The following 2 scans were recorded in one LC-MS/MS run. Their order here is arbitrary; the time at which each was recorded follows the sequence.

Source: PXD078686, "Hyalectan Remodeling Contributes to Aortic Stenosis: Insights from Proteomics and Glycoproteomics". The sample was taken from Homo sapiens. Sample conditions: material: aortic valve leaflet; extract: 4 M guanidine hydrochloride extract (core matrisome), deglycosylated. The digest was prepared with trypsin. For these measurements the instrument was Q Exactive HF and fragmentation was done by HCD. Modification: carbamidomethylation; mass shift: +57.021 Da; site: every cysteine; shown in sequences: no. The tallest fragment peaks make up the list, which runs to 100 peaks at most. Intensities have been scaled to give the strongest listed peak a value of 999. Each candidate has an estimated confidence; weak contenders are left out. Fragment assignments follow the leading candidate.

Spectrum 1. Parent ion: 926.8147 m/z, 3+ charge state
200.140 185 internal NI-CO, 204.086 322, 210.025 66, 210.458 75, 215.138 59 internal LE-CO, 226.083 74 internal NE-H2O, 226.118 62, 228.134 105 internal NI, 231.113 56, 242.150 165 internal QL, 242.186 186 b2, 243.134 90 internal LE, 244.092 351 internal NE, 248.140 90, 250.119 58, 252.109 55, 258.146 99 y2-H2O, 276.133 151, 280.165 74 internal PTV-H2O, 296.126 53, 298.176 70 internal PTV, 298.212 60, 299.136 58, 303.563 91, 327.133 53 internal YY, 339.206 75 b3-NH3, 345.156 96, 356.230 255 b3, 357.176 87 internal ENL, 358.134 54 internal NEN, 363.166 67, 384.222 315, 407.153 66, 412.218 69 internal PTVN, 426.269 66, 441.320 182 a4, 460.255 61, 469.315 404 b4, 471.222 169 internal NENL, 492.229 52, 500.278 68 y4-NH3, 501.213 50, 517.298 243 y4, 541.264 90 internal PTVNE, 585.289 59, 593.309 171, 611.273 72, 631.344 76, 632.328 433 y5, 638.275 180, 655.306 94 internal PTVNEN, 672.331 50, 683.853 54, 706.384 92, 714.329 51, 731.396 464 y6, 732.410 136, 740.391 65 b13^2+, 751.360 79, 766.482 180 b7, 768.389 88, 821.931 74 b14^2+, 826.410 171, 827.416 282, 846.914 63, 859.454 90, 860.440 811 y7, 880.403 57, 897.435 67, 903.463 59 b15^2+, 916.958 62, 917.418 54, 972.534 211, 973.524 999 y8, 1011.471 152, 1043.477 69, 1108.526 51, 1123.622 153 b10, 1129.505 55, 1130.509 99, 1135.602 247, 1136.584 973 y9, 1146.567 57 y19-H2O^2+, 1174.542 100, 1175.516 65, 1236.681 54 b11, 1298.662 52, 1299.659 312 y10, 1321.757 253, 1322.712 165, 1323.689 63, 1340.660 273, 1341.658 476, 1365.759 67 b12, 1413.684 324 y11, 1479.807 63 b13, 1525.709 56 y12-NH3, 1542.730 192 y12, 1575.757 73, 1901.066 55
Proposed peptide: LKNIPTVNENLENYYLEVN[Deamidated]QLEK (prob. 0.98)
Elution time: 77.0 minutes

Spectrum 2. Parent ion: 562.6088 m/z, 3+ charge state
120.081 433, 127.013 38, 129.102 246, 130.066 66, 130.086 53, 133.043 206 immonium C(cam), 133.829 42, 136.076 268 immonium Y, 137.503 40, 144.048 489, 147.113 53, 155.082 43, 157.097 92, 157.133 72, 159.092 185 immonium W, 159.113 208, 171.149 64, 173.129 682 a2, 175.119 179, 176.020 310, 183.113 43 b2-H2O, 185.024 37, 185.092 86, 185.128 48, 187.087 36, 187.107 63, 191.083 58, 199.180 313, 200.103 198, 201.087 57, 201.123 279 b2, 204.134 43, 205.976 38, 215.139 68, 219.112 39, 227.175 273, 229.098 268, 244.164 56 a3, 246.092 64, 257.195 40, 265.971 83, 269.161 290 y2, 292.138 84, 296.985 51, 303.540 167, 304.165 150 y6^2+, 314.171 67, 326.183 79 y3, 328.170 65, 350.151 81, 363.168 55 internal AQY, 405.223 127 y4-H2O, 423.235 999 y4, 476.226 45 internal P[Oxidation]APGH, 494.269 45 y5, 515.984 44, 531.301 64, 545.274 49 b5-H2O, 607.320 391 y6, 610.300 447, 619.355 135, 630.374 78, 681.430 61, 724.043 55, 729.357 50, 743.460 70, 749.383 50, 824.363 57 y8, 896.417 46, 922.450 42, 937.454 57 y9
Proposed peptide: SIAQYWLGCP[Oxidation]APGHL (prob. 0.90)
Elution time: 74.5 minutes